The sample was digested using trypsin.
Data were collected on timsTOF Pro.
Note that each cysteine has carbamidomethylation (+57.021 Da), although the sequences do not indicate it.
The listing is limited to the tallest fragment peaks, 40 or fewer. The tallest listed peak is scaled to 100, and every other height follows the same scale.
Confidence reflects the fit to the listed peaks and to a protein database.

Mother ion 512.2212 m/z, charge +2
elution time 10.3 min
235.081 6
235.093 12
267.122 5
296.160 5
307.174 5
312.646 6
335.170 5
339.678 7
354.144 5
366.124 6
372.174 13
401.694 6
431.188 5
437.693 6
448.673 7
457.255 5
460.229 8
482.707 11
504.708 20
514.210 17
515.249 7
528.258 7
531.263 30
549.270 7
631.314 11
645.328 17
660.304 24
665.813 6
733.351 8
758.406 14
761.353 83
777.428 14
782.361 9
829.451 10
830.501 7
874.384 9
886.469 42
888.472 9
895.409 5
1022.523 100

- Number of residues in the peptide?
  Peptide length = 9 residues.

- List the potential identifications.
  MMTEAGNNR [0.99]

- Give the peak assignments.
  {"a2": 235.093, "y7-H2O 2+": 372.174, "y8-H2O 2+": 437.693, "y4": 460.229, "y5": 531.263, "y6": 660.304, "y7": 761.353, "y8-H2O": 874.384}

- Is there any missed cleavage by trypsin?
  Count: 0.